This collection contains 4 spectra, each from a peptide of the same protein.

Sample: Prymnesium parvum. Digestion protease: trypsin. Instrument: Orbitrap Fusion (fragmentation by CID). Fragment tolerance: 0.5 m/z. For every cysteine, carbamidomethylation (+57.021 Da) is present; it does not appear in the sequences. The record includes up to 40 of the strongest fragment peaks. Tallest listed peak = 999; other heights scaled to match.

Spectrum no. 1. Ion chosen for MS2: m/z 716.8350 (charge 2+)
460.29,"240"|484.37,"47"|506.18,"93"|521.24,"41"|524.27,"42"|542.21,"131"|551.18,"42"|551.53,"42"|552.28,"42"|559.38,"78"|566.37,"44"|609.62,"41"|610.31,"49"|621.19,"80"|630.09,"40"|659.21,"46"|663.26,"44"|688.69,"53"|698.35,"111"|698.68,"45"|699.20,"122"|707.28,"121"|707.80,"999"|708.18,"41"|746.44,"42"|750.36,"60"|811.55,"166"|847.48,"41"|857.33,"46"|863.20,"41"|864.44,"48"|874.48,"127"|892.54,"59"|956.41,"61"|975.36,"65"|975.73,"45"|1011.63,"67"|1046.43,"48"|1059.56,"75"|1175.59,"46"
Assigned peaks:
460.29,y3
874.48,y7
1046.43,y9
1175.59,y10
542.21,b5-17
956.41,b9-17
707.80,parent-18^2+
Peptide call: QEEATGEEVWVR
Est. probability: 0.99

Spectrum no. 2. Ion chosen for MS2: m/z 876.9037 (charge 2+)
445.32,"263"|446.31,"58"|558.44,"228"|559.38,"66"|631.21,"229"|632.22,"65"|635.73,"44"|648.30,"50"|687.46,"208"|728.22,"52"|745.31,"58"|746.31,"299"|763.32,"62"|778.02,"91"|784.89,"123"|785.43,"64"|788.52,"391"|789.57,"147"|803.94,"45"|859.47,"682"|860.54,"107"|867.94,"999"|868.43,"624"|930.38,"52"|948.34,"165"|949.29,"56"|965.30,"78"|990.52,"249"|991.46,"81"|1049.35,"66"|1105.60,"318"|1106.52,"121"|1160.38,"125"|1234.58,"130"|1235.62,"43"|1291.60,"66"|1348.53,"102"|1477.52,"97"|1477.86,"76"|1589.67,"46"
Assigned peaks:
445.32,y4
558.44,y5
687.46,y6
788.52,y7
859.47,y8
990.52,y9
1105.60,y10
1234.58,y11
1477.52,y13
648.30,b5
763.32,b6
965.30,b8
803.94,y14-18^2+
631.21,b5-17
745.31,b6-18
746.31,b6-17
948.34,b8-17
1049.35,b9-17
1291.60,b11-17
1589.67,b14-17
1348.53,b12-17 or y12
867.94,parent-18^2+
446.31,y4 M+1
559.38,y5 M+1
632.22,b5-17 M+1
789.57,y7 M+1
860.54,y8 M+1
949.29,b8-17 M+1
991.46,y9 M+1
1106.52,y10 M+1
1235.62,y11 M+1
Peptide call: QFENEDMATELGQLK
Est. probability: 0.99

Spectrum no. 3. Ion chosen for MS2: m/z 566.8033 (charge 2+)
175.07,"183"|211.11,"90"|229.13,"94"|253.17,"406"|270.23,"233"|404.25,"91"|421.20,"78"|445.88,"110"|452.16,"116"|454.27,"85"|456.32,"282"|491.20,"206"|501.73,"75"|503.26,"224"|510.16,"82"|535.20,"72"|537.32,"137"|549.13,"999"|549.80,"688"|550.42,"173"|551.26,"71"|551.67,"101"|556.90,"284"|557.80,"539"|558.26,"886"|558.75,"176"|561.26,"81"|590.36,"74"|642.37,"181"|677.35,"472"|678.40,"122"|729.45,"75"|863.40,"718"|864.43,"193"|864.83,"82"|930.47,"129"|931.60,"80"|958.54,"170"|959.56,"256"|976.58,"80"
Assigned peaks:
175.07,y1
404.25,y4
491.20,y5
590.36,y6
677.35,y7
863.40,y9
270.23,b2
456.32,b4
642.37,b6
729.45,b7
958.54,b10
229.13,y2-17
253.17,b2-17
930.47,a10
558.26,parent-18^2+
678.40,y7 M+1
864.43,y9 M+1
Peptide call: LRGESVSTGAR
Est. probability: 0.99

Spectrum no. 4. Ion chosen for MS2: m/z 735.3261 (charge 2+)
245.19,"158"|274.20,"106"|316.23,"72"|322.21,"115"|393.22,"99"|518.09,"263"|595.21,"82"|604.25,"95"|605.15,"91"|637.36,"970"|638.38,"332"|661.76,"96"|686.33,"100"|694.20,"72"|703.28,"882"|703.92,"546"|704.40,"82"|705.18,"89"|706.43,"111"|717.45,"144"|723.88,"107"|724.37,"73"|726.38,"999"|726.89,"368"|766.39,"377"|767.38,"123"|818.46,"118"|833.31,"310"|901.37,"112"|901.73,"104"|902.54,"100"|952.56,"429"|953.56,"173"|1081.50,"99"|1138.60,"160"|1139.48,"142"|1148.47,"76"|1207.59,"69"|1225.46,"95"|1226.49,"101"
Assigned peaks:
322.21,y2
393.22,y3
637.36,y5
766.39,y6
952.56,y7
1081.50,y8
1138.60,y9
1225.46,y10
661.76,y11^2+
245.19,b2
518.09,b5
833.31,b7
1148.47,b10
1207.59,y10-18
686.33,b6-18
726.38,parent-18^2+
638.38,y5 M+1
767.38,y6 M+1
953.56,y7 M+1
1139.48,y9 M+1
Peptide call: M[Oxidation]PSGEWEPFAFR
Est. probability: 0.99

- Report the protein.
  Calmodulin (AB1Y20_022751, A0AB34JJV4).